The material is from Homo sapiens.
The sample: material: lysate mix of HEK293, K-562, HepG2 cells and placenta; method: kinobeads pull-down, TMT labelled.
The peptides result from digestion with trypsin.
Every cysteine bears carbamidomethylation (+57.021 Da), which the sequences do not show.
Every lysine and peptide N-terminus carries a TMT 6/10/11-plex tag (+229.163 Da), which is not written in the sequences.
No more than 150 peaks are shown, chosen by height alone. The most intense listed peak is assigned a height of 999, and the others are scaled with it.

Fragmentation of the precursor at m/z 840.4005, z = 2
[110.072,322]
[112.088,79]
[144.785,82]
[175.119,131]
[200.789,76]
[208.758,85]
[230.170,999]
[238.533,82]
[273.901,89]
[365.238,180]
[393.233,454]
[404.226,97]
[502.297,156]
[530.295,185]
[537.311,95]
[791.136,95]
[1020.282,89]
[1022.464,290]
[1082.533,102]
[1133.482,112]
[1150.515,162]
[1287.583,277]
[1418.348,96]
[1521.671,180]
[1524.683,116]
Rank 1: YHQGQCCIAASR, probability 90%
Error: -0.4 ppm
Share of listed intensity explained: 74%
Bond coverage: 5 of 11
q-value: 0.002
Source protein: Aldehyde dehydrogenase 1A1 (ALDH1A1, P00352)
Location: 297-308
Species: Homo sapiens
Cleavage: one end was not made by the enzyme
Annotated peaks:
immonium H 110.072
immonium R-NH3 112.088
y1 175.119
tag ion 230.170
a1 365.238
b1 393.233
y4 404.226
a2 502.297
b2 530.295
y9 1022.464
y10-NH3 1133.482
y10 1150.515
y11 1287.583